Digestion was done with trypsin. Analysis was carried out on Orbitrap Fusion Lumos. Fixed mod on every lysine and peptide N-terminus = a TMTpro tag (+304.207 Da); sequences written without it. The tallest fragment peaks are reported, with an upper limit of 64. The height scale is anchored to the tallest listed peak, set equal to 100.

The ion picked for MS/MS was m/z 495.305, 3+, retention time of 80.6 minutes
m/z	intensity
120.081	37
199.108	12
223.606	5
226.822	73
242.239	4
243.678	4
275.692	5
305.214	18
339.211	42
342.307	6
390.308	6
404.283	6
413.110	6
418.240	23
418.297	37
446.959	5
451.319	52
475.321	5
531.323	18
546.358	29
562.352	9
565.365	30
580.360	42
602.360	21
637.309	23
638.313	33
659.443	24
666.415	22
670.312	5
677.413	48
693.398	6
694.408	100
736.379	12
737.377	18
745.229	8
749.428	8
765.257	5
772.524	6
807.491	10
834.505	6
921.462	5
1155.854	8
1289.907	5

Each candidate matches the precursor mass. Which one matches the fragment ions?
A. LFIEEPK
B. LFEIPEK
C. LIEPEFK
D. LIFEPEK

Select B (LFEIPEK).

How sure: near certain
Fragment annotation: F immonium = 120.081; tag ion = 305.214; y3^2 = 339.211; b1 = 418.297; y1 = 451.319; y2-18 = 562.352; b2 = 565.365; y2 = 580.360; a3 = 666.415; y3 = 677.413; b3 = 694.408; b4 = 807.491
Apparently also in the isolation window: MSDVFALSVGR/3 at m/z 495.94, with y4 = 418.240; y5 = 531.323; y6 = 602.360; b3 = 638.313; b4 = 737.377; y7 = 749.428